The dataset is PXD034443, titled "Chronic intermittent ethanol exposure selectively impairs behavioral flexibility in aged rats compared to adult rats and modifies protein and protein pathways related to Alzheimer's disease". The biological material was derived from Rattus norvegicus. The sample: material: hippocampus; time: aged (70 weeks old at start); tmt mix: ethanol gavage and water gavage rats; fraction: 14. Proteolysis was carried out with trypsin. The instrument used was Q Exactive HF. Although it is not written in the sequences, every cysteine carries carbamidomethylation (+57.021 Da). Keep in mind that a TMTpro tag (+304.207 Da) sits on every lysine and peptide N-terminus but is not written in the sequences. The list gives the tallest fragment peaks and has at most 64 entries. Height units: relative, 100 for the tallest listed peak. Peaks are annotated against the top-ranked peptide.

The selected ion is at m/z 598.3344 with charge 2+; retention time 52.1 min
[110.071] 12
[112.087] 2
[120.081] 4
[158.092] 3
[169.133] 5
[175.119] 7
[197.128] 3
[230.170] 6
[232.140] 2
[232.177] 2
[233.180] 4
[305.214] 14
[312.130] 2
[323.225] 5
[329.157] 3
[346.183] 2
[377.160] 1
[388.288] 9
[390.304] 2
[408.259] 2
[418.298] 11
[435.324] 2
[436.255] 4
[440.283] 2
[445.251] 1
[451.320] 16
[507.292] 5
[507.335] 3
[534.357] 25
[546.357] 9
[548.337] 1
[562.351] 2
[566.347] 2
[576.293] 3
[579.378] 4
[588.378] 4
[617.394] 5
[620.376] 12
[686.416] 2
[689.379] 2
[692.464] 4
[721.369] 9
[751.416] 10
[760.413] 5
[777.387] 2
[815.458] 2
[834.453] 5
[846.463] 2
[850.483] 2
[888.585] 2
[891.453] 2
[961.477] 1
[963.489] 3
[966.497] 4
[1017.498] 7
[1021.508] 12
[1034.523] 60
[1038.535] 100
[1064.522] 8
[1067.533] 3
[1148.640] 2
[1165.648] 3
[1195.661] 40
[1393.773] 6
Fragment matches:
prec 1195.66
whole tag 305.21
b3 620.38
b4 751.42
y1 175.12
b2 507.29
y7 760.41
b1 436.26
y3-NH3 329.16
y1-NH3 158.09
y5 576.29
b5 850.48
y6 689.38
y2 232.14
imm R-NH3 112.09
y3 346.18
a1 408.26
y4 445.25
Rank 1: MAIMVNGR
Match confidence: 90%
Modified residues: only the fixed ones | Formula: C44[13C]7H91N13[15N]2O13S2 | Theoretical neutral mass: 1194.6538 Da | Matched intensity: 23% | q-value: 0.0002 | Source protein: P-type phospholipid transporter (Abca1, A0A8I5ZLK5) | Residues: 2116-2123 | Measured neutral mass: 1194.654 Da